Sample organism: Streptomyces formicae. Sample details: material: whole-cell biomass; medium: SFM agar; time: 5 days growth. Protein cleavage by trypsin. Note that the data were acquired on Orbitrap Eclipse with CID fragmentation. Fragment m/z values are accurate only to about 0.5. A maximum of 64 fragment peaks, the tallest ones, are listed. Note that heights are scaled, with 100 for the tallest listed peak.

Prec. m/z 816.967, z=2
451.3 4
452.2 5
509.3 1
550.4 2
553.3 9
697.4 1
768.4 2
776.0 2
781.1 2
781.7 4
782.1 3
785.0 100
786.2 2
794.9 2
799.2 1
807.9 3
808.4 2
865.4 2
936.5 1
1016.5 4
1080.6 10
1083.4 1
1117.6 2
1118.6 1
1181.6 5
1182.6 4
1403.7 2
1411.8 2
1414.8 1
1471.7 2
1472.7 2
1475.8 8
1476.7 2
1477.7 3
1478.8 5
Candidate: (+304.21)-FTPSGAAM(+15.99)VK(+304.21)
Match confidence: 99%
PTMs: a TMTpro tag on the N-terminus, oxidation on M8 and a TMTpro tag on K10
Elemental formula: C61[13C]14H123N13[15N]4O20S
Monoisotopic mass: 1631.9202 Da
Explained intensity: 22%
Cleavages seen: 5 of 9
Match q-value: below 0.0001
Protein match: Single-stranded DNA-binding protein (KY5_2580, A0A291Q7S6)
Residues the ladder does not order: P3-A7
Ion assignments:
- 451.3: y1
- 452.2: b1
- 550.4: y2
- 553.3: b2
- 697.4: y3
- 807.9: precursor-H2O(2+)
- 936.5: b7
- 1080.6: y8
- 1181.6: y9
- 1182.6: b9